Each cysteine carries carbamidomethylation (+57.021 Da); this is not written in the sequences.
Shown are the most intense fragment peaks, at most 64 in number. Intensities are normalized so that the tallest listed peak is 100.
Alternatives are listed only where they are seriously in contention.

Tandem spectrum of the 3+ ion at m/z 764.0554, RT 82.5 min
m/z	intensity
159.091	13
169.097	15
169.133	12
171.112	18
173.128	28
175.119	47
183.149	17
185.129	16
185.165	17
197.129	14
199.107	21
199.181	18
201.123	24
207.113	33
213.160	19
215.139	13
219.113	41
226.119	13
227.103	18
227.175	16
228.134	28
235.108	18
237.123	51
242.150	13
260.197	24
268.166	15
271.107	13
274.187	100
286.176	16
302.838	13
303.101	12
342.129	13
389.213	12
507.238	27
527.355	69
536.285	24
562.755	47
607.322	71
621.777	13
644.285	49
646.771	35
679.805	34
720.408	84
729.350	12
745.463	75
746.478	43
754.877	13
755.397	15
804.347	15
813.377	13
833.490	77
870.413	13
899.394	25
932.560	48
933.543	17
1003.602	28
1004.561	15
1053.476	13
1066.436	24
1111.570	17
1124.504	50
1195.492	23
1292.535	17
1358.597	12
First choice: ASVM[Oxidation]LEHDPQYAVILAFDVR (0.99)
Modified residues: oxidation on M4
Matched intensity: 53%
Bonds covered: 11 of 19
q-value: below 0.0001
Species: Mus musculus
Precursor neutral mass: 2289.144 Da
Order taken from the database: A1-D8, P9-Q10
Annotation: 171.112 internal-AV, 175.119 y(1), 185.129 internal-LA, 185.165 internal-VI-CO, 199.181 internal-IL-CO, 207.113 internal-YA-CO, 213.160 internal-VI, 219.113 internal-AF, 226.119 internal-PQ, 227.175 internal-IL, 235.108 internal-YA, 274.187 y(2), 389.213 y(3), 536.285 y(4), 562.755 b(10)^2, 607.322 y(5), 644.285 b(11)^2, 679.805 b(12)^2, 720.408 y(6), 729.350 b(13)^2, 833.490 y(7), 899.394 b(8), 932.560 y(8), 1003.602 y(9), 1124.504 b(10), 1358.597 b(12)

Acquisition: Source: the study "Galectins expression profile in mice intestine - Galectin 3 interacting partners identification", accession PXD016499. The sample is from Mus musculus. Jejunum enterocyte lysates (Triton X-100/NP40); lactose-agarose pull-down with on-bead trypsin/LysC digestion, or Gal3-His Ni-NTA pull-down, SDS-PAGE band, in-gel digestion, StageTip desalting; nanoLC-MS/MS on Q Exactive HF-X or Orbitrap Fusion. Enzyme used for proteolysis: trypsin. The peptide ions were fragmented by HCD.